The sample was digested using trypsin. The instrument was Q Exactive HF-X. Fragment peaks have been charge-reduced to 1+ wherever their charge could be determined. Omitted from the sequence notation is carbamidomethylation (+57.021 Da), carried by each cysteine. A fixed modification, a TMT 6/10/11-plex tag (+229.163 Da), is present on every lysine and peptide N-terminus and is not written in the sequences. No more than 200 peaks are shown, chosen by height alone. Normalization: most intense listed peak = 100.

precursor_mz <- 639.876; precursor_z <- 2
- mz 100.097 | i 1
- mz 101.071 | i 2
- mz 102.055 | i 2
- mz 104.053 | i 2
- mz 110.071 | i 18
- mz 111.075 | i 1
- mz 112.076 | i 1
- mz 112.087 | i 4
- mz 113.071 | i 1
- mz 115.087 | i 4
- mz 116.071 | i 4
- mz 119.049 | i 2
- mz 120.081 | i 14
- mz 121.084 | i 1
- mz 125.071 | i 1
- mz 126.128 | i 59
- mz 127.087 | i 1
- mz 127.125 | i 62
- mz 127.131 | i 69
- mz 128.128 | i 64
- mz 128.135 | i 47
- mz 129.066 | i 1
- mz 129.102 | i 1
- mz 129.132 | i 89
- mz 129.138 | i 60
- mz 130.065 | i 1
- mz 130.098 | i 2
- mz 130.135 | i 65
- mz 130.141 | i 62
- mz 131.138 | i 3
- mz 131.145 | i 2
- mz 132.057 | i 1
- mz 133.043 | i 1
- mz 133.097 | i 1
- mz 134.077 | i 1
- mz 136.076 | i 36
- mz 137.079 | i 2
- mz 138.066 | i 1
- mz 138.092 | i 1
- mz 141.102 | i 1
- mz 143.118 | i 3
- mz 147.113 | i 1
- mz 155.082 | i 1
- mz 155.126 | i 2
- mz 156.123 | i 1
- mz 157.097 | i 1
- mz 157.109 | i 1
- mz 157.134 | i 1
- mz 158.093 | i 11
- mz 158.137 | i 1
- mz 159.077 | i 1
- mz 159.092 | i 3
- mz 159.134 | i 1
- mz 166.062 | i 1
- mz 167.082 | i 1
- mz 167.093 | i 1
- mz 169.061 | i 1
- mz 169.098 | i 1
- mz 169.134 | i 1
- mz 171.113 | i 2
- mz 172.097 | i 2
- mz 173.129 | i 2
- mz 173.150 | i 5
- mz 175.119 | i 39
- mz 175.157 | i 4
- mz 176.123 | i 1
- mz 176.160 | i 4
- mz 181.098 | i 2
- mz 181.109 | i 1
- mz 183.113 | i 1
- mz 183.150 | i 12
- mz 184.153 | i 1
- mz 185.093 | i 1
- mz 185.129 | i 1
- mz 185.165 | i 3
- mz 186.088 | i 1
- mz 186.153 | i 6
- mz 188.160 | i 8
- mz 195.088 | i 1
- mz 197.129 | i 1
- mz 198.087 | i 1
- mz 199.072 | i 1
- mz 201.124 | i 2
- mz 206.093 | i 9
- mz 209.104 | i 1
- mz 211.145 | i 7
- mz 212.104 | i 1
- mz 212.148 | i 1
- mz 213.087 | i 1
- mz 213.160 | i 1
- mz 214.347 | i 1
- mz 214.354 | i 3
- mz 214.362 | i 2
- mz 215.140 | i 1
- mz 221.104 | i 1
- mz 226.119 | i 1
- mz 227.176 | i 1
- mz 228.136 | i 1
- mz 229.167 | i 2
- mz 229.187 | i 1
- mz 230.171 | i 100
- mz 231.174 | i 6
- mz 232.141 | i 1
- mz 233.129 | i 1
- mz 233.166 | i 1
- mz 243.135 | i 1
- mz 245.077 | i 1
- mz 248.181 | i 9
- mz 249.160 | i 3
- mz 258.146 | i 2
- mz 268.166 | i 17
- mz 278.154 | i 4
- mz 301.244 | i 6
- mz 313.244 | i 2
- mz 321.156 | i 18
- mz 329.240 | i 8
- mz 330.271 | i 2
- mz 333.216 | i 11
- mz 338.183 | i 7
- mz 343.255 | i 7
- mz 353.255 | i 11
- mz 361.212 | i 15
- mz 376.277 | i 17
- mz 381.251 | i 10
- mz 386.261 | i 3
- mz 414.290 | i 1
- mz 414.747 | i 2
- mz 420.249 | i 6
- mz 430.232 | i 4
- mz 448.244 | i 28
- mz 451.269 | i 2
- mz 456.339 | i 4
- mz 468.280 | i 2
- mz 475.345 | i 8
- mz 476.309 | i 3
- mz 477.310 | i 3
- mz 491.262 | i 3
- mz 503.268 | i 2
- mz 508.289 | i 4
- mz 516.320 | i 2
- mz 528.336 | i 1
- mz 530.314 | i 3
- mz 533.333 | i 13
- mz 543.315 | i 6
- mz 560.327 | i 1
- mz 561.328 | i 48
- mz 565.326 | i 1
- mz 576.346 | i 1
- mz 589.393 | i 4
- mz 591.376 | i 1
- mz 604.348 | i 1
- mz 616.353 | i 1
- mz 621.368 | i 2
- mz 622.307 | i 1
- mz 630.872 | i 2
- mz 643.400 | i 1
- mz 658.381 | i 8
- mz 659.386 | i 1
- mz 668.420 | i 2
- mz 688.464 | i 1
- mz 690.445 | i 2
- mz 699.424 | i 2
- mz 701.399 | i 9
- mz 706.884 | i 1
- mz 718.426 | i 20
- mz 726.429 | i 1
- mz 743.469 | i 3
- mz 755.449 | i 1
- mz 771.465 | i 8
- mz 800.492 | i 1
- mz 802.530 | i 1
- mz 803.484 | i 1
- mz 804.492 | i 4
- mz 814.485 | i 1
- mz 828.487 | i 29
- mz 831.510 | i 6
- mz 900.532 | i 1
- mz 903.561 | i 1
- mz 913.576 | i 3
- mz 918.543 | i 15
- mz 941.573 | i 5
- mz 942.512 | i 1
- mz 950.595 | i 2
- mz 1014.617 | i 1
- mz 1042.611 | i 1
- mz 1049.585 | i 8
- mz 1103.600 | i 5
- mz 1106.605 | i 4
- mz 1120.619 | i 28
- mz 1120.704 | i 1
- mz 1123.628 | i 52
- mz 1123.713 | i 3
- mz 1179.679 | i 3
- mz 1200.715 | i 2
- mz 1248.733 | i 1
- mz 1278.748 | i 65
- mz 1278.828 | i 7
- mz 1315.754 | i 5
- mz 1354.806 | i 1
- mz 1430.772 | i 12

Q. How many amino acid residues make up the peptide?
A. 9 amino acid residues.

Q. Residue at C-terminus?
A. That is arginine (R).

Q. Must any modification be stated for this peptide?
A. None to report.

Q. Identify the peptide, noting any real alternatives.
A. MSLPIGIYR (confident, 99%)

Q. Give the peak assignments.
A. 175.119 = y1+, 338.183 = y2+, 451.269 = y3+, 508.289 = y4+, 621.368 = y5+, 718.426 = y6+, 831.510 = y7+, 918.543 = y8+, 361.212 = b1+, 448.244 = b2+, 561.328 = b3+, 658.381 = b4+, 771.465 = b5+, 828.487 = b6+, 941.573 = b7+, 157.109 = y1-H2O+, 158.093 = y1-NH3+, 321.156 = y2-NH3+, 491.262 = y4-NH3+, 604.348 = y5-NH3+, 701.399 = y6-NH3+, 814.485 = y7-NH3+, 900.532 = y8-H2O+, 430.232 = b2-H2O+, 543.315 = b3-H2O+, 333.216 = a1+, 420.249 = a2+, 533.333 = a3+, 743.469 = a5+, 800.492 = a6+, 913.576 = a7+, 630.872 = p-H2O++, 1278.748 = p+, 268.166 = int. PIG, 381.251 = int. LPIG, 104.053 = immonium M, 112.087 = immonium R-NH3, 136.076 = immonium Y, 230.171 = intact tag, 126.128 = reporter ion, 127.125 = reporter ion, 127.131 = reporter ion, 128.128 = reporter ion, 128.135 = reporter ion, 129.132 = reporter ion, 129.138 = reporter ion, 130.135 = reporter ion, 130.141 = reporter ion, 131.138 = reporter ion, 131.145 = reporter ion, 137.079 = immonium Y M+1, 176.123 = y1+ M+1, 231.174 = intact tag M+1, 659.386 = b4+ M+1